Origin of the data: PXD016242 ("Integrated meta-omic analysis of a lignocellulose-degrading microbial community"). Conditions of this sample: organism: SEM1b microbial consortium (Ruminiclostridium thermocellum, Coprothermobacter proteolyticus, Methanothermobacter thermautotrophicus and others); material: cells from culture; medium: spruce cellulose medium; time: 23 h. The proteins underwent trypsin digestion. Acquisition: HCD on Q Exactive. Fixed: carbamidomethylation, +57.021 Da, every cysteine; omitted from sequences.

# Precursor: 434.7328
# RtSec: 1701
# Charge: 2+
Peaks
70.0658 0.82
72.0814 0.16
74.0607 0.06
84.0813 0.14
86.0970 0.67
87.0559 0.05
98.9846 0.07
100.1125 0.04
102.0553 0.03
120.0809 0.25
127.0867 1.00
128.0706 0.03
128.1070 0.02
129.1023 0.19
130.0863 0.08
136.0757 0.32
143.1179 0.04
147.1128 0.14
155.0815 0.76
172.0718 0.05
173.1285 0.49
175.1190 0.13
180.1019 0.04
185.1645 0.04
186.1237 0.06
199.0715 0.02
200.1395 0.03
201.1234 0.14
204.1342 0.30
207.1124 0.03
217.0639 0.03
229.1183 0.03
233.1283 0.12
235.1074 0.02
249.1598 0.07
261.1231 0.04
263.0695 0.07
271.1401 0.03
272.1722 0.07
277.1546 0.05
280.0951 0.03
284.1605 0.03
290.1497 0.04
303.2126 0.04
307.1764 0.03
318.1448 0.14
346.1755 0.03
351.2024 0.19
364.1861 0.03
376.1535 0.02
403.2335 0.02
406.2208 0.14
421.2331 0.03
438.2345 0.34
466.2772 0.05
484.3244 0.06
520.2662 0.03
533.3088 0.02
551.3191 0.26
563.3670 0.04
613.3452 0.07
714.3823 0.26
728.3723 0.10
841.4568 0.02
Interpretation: GPYLSFGK (prob. 0.99)
Molecular formula: C42H61N9O11 | Explained intensity: 74% | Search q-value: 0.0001 | Species: Coprothermobacter proteolyticus | Precursor neutral mass: 867.451 Da
Assignments: 70.0658 immonium P, 84.0813 immonium K-17, 86.0970 immonium L/I, 120.0809 immonium F, 127.0867 a2, 129.1023 y1-18, 130.0863 y1-17, 136.0757 immonium Y, 147.1128 y1, 155.0815 b2, 186.1237 y2-18, 204.1342 y2, 207.1124 SF-28 internal, 233.1283 PY-28 internal, 235.1074 SF internal, 249.1598 YL-28 internal, 261.1231 PY internal, 277.1546 YL internal, 290.1497 a3, 318.1448 b3, 346.1755 YLS-18 internal, 351.2024 y3, 364.1861 YLS internal, 406.2208 y7(2+), 438.2345 y4, 533.3088 y5-18, 551.3191 y5, 714.3823 y6
Likely also present: SLM(ox)DIDFYKR [z=3] - 175.1190 y1, 201.1234 b2, 303.2126 y2, 466.2772 y3, 613.3452 y4, 728.3723 y5, 841.4568 y6